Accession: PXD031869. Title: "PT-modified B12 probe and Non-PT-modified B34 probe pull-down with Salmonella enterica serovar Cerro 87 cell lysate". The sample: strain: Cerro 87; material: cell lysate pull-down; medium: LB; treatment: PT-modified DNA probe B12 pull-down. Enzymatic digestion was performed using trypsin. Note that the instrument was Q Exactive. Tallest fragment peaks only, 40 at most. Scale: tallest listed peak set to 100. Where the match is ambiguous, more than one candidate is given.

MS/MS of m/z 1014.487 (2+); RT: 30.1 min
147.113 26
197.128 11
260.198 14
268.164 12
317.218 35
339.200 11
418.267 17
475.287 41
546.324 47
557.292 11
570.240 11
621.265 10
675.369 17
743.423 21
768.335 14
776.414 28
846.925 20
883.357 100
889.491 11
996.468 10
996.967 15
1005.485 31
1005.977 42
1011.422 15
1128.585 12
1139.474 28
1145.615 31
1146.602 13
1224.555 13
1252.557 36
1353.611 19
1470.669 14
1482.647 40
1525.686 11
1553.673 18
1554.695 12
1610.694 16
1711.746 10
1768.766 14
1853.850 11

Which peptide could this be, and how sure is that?
YGDREFDQQLTEAGTGLK (0.99)

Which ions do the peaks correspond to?
883.357 b7, 546.324 y6, 1005.977 parent-NH3^2+, 475.287 y5, 1482.647 b12, 1252.557 b10, 317.218 y3, 1145.615 y11, 1005.485 parent-H2O^2+, 1139.474 b9, 776.414 y8, 147.113 y1, 846.925 y15^2+, 1353.611 b11, 1553.673 b13, 418.267 y4, 675.369 y7, 1610.694 b14, 1011.422 b8, 260.198 y2, 1768.766 b16, 768.335 b6, 1224.555 a10, 1128.585 y11-NH3, 889.491 y9, 1525.686 a13, 570.240 b9^2+, 621.265 b5, 1711.746 b15

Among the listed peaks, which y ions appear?
y1, y2, y3, y4, y5, y6, y7, y8, y9, y11 and y15.

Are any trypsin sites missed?
n = 1; after R4.